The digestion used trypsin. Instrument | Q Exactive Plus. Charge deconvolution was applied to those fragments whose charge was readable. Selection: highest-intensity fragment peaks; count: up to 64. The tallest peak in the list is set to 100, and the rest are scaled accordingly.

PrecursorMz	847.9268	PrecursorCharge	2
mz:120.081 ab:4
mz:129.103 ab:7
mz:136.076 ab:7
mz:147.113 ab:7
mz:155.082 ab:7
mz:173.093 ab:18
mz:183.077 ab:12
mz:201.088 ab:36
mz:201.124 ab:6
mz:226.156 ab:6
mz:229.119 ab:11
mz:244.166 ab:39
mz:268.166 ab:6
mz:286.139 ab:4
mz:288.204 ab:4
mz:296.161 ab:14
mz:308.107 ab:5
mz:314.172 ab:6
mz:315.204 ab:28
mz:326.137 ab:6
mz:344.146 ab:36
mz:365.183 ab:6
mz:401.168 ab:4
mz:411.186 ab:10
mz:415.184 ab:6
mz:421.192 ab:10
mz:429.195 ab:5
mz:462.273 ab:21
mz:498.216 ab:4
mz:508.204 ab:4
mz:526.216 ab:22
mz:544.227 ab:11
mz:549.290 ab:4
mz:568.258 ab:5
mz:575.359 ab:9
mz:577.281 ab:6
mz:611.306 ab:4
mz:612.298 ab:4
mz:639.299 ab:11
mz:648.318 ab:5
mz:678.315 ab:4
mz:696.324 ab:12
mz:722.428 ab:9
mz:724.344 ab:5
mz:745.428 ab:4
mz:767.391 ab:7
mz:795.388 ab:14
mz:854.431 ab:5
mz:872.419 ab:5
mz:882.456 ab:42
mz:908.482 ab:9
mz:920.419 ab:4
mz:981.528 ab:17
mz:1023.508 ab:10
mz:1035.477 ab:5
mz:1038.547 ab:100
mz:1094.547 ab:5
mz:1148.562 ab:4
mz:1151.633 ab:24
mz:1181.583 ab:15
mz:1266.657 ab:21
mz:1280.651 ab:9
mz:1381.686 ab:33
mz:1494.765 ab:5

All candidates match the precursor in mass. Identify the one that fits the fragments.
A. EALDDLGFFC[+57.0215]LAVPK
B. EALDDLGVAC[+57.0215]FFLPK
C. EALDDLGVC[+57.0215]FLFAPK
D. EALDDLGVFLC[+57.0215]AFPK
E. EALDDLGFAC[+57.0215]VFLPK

Option C, EALDDLGVC[+57.0215]FLFAPK. Compare the matched b and y ions: 12 for A, 13 for B, 17 for C, 14 for D and 12 for E.

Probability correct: 99%
Ions assigned: 120.081 -> imm F; 129.103 -> y1-H2O; 147.113 -> y1; 173.093 -> a2; 183.077 -> b2-H2O; 201.088 -> b2; 201.124 -> int. LD-CO; 226.156 -> y2-H2O; 229.119 -> int. LD; 244.166 -> y2; 286.139 -> int. DLG; 296.161 -> b3-H2O; 308.107 -> int. C[+57.0215]F; 314.172 -> b3; 315.204 -> y3; 344.146 -> int. LDD; 401.168 -> int. DDLG; 411.186 -> b4-H2O; 415.184 -> int. ALDD; 421.192 -> int. C[+57.0215]FL; 429.195 -> b4; 462.273 -> y4; 526.216 -> b5-H2O; 544.227 -> b5; 568.258 -> int. C[+57.0215]FLF; 575.359 -> y5; 639.299 -> b6-H2O; 696.324 -> b7-H2O; 722.428 -> y6; 795.388 -> b8-H2O; 882.456 -> y7; 981.528 -> y8; 1038.547 -> y9; 1151.633 -> y10; 1266.657 -> y11; 1381.686 -> y12; 1494.765 -> y13